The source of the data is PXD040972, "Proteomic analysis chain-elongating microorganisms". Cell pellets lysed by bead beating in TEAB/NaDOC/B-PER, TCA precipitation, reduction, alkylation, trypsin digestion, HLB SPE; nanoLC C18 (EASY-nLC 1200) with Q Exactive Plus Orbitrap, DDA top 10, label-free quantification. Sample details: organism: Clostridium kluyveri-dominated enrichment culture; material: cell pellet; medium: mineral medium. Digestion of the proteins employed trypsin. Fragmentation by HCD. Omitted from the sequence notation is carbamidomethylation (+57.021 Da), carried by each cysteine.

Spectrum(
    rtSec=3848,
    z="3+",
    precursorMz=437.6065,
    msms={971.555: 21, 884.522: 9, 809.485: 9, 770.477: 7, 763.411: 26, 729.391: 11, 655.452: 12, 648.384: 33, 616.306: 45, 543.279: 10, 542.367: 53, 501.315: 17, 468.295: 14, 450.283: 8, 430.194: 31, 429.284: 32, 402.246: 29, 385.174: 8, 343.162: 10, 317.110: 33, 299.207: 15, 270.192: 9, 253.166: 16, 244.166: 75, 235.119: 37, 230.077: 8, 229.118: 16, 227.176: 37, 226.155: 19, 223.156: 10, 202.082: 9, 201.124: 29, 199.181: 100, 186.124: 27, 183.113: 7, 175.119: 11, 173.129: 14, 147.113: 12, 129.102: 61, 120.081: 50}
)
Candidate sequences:
1. LIISNDILGKPK: 99%
Modified residues: none | Matched intensity: 54% | Measured neutral mass: 1309.798 Da | Residues the ladder does not order: G9-K10
Peak labels:
| m/z | ion |
|---|---|
| 129.10 | y1-H2O |
| 147.11 | y1 |
| 199.18 | a2 |
| 226.16 | y2-H2O |
| 227.18 | b2 |
| 244.17 | y2 |
| 299.21 | LGK internal |
| 317.11 | SND internal |
| 343.16 | NDI internal |
| 429.28 | y4 |
| 430.19 | ISND internal |
| 542.37 | y5 |
| 655.45 | y6 |
| 770.48 | y7 |
| 884.52 | y8 |
| 971.56 | y9 |